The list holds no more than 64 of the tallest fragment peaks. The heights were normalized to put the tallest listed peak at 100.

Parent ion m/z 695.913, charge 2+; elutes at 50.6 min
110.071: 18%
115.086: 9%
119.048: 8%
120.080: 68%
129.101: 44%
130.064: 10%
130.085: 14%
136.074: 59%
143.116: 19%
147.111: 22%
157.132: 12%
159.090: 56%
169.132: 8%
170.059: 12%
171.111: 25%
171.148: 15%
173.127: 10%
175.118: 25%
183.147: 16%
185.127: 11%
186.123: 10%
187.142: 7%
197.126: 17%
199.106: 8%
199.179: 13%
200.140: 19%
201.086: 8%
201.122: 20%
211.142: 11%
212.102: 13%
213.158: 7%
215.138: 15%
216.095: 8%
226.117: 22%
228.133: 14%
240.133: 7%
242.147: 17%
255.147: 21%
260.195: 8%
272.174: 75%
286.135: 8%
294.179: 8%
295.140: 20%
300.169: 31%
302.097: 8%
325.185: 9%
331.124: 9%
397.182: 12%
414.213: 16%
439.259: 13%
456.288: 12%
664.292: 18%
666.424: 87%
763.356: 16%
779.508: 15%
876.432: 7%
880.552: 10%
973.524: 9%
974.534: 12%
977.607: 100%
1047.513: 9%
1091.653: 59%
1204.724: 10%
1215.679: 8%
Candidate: WLNPTLPLPLRA
Confidence: almost certain, 99%
Elemental formula: C67H107N17O15
Calculated mass: 1389.8133 Da
Bonds covered: 7 of 11
Neutral mass: 1389.811 Da
Termini: one end was not made by the enzyme
Assignments:
977.607	y9
666.424	y6
272.174	a2
1091.653	y10
159.090	imm W
300.169	b2
414.213	b3
779.508	y7
439.259	y4-17
456.288	y4
397.182	b3-17
880.552	y8
1204.724	y11
325.185	int(LNP)

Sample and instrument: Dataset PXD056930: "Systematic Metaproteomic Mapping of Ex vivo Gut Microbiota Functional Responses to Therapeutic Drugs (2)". Recorded for this sample: organism: human gut metagenome; material: feces (ex vivo cultured gut microbiota). The digestion used trypsin. Measured on Orbitrap Exploris 480 (HCD).